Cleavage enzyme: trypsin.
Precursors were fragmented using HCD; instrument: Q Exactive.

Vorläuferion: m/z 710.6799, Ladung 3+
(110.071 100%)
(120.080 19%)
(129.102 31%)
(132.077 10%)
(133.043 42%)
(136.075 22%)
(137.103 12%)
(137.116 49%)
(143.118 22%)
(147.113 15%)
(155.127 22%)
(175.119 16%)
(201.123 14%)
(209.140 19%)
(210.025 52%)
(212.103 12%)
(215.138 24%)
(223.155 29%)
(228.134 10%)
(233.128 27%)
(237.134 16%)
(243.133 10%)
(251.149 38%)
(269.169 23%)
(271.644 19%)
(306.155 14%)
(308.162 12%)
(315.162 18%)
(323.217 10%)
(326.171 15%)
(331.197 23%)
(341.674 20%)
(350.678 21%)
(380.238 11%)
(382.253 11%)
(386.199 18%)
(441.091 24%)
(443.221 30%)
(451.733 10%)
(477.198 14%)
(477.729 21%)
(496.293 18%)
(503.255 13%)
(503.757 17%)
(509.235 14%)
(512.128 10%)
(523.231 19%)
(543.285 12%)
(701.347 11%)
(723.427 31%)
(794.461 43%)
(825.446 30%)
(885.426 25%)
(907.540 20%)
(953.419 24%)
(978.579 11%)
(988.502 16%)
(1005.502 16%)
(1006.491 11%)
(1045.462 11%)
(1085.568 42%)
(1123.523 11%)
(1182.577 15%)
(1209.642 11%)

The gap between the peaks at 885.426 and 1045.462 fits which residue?
The spacing of 160.036 matches cysteine (C) with carbamidomethylation, whose residue mass is 160.031.

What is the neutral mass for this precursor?
It is 2129.018 Da, since (m/z − 1.00728) × 3 gives that value.

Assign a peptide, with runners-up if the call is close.
HLGPHSAANC[Carbamidomethyl]PYSEINLNK[Label:13C(6)15N(2)] - 99%

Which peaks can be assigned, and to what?
110.071 (imm. H) | 133.043 (imm. C(cam)) | 136.075 (imm. Y) | 137.116 (y1-H2O) | 155.127 (y1) | 215.138 (internal EI-CO) | 223.155 (a2) | 228.134 (internal IN) | 243.133 (internal EI) | 251.149 (b2) | 269.169 (y2) | 271.644 (b5++) | 306.155 (b6-H2O++) | 315.162 (b6++) | 341.674 (b7-H2O++) | 350.678 (b7++) | 382.253 (y3) | 386.199 (b8++) | 443.221 (b9++) | 477.198 (internal PYSE) | 496.293 (y4) | 523.231 (b10++) | 543.285 (y9++) | 825.446 (y7) | 885.426 (b9) | 988.502 (y8) | 1045.462 (b10) | 1085.568 (y9)

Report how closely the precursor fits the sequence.
Against the calculated m/z of 710.6807, the error is -1.2 ppm.